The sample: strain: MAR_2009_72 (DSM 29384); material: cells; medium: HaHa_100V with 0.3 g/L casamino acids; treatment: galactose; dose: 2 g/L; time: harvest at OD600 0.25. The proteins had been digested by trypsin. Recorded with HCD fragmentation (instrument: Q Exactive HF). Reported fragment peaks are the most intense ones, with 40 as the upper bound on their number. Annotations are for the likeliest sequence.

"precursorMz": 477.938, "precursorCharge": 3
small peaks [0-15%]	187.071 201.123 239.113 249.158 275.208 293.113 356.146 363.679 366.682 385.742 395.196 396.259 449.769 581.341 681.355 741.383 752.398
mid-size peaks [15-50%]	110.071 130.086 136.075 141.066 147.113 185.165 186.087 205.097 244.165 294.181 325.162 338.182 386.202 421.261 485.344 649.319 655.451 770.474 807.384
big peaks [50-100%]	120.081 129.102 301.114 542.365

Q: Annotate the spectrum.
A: 147.11 y1 +K, 244.17 y2 +P, 581.34 y5 +THV, 681.36 b5, 752.40 b6 +A, 129.10 y1-H2O, 130.09 y1-NH3, 338.18 internal VTH, 110.07 H immonium, 120.08 F immonium, 136.08 Y immonium

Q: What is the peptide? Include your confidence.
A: KIYEFAVTHVPK
Assignment confidence: 0.99